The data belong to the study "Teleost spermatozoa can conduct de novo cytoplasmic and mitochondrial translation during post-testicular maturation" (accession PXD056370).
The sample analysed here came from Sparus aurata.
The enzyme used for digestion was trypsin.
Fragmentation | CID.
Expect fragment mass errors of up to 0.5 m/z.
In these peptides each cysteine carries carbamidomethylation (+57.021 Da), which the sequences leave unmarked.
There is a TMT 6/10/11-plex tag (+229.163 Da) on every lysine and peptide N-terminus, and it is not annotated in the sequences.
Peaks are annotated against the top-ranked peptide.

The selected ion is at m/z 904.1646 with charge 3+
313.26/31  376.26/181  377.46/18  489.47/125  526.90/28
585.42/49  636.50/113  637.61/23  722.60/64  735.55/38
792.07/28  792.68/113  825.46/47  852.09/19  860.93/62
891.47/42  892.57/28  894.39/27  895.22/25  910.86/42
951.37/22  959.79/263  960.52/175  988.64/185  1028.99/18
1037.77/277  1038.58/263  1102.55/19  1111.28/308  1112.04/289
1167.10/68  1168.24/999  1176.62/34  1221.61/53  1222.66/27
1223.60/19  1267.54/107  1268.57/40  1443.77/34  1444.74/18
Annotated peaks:
| m/z | ion |
|---|---|
| 376.26 | y(1) |
| 489.47 | y(2) |
| 636.50 | y(3) |
| 735.55 | y(4) |
| 792.68 | y(5) |
| 891.47 | y(6) |
| 1443.77 | y(12) |
| 722.60 | y(12)(2+) |
| 1111.28 | y(20)(2+) |
| 526.90 | b(8)(2+) |
| 1267.54 | b(10) |
| 825.46 | b(14)(2+) |
| 860.93 | b(15)(2+) |
| 959.79 | b(17)(2+) |
| 988.64 | b(18)(2+) |
| 1168.24 | b(21)(2+) |
| 637.61 | y(3)+i |
| 1268.57 | b(10)+i |
| 1444.74 | y(12)+i |
What it could be:
1. YPSFGEAASQPDGLAVVGVFLK: 0.90
Mods: only the fixed ones; Formula: C121[13C]8H198N26[15N]2O35; Calculated monoisotopic mass: 2709.4783 Da; Bonds covered: 11 of 21; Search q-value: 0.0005; Source protein: Carbonic anhydrase (cahz, A0A671VMP8); Protein's organism: Sparus aurata; Precursor neutral mass: 2709.472 Da; Stretches of unproven order: Y1-P2, S3-A8, S9-Q10, P11-L14